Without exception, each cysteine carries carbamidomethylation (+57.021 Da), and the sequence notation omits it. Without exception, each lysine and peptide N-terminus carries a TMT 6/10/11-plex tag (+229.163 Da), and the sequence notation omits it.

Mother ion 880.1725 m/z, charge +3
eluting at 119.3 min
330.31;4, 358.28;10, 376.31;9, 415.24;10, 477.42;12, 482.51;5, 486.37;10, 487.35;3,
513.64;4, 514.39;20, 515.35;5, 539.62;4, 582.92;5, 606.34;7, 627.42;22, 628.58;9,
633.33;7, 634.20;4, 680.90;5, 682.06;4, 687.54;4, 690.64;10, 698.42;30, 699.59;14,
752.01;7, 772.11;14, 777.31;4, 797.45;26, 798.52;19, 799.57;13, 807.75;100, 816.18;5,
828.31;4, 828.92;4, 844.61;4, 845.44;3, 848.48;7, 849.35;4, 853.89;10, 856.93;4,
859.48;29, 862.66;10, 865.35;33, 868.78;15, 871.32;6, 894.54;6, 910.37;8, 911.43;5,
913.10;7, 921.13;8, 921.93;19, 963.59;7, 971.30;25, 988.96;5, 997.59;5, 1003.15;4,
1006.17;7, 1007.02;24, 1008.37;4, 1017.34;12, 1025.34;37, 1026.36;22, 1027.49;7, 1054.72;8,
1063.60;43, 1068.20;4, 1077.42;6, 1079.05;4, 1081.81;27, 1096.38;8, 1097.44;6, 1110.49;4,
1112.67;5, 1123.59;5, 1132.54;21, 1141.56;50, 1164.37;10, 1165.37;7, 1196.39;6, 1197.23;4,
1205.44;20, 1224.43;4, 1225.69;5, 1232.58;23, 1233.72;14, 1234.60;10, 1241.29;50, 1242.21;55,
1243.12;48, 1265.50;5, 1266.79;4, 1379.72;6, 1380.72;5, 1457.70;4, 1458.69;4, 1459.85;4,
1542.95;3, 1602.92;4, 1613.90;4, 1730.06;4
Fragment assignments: y1 (376.31), y2 (477.42), y3 (606.34), y4 (963.59), y6²⁺ (582.92), y7²⁺ (633.33), y8 (1379.72), y8²⁺ (690.64), y9 (1542.95), y9²⁺ (772.11), y10 (1613.90), y10²⁺ (807.75), y11²⁺ (865.35), y12²⁺ (921.93), y13²⁺ (971.30), y14²⁺ (1007.02), y16²⁺ (1112.67), y17²⁺ (1141.56), b2 (415.24), b3 (514.39), b4 (627.42), b5 (698.42), b6 (797.45), b11²⁺ (687.54), b15²⁺ (1017.34), b16²⁺ (1081.81), a1 (330.31), a3 (486.37), b1 or y1-H2O (358.28), b3 M+1 (515.35), b4 M+1 (628.58), b5 M+1 (699.59), y8 M+1 (1380.72)
Sequence: QGVLAVIDAYNTSNKETK - 0.99
Elemental formula: C108[13C]12H199N26[15N]3O36
Theoretical neutral mass: 2637.4946 Da
Share of listed intensity explained: 44%
Backbone bonds with an ion: 16 of 17
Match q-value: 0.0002
From protein: Laminin subunit alpha-1 (LAMA1, P25391)
Species: Homo sapiens
Measured neutral mass: 2637.496 Da

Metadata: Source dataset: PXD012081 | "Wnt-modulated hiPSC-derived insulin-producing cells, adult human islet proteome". Sample source (organism): Homo sapiens. Sample details: run type: fraction series; material: hiPSC-derived pancreatic endocrine cells and adult pancreatic islets (mixed in TMT pool); extract: basic pH reversed-phase peptide fraction. Protease used: trypsin. Fragmentation by CID; spectra measured on Orbitrap Fusion. Fragment tolerance: 0.5 m/z.